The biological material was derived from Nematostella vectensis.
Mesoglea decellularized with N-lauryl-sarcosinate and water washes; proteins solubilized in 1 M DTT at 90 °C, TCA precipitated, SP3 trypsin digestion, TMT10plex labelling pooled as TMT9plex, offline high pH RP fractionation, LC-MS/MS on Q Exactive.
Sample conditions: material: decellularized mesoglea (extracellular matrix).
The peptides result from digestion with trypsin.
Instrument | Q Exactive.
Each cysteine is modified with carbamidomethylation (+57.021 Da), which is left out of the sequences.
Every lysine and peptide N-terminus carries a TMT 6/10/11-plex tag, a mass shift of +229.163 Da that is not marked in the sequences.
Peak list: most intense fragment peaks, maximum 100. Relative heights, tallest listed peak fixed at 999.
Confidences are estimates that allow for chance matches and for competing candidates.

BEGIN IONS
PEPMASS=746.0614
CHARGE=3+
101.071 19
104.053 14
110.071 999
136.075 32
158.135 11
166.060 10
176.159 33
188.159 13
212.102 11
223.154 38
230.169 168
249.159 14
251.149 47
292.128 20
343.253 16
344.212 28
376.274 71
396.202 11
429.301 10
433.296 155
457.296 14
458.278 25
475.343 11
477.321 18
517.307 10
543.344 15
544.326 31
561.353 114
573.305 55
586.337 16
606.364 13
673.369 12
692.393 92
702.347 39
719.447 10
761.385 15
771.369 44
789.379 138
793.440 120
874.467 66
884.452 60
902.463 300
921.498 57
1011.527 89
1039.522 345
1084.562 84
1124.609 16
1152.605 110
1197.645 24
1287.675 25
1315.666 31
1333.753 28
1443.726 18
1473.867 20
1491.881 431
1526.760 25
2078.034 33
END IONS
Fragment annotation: y1 +K = 376.27; y2 +G = 433.30; y3 +Q = 561.35; y4 +M = 692.39; y5 +T = 793.44; y6 +Q = 921.50; y7 +Y = 1084.56; y8 +L = 1197.65; b1 +I = 343.25; b2 +D = 458.28; b3 +D = 573.31; b4 +E = 702.35; b5 +S = 789.38; b6 +L = 902.46; b7 +H = 1039.52; b8 +L = 1152.61; b9 +Y = 1315.67; b10 +Q = 1443.73; y3-H2O = 543.34; y3-NH3 = 544.33; b5-H2O = 771.37; b6-H2O = 884.45; b11-H2O = 1526.76; a5 = 761.39; a6 = 874.47; a7 = 1011.53; a8 = 1124.61; a9 = 1287.68; LH-CO internal = 223.15; LH internal = 251.15; YQ internal = 292.13; Imm-Q = 101.07; Imm-M = 104.05; Imm-H = 110.07; Imm-Y = 136.08; cleaved tag = 230.17
Top candidate: IDDESLHLYQTMQGK
Confidence: confident, 99%
Elemental formula: C92[13C]8H160N22[15N]2O31S; Calculated mass: 2235.1611 Da; Precursor mass error: +0.6 ppm; Neutral mass: 2235.162 Da; Order not fixed by the main ion series: none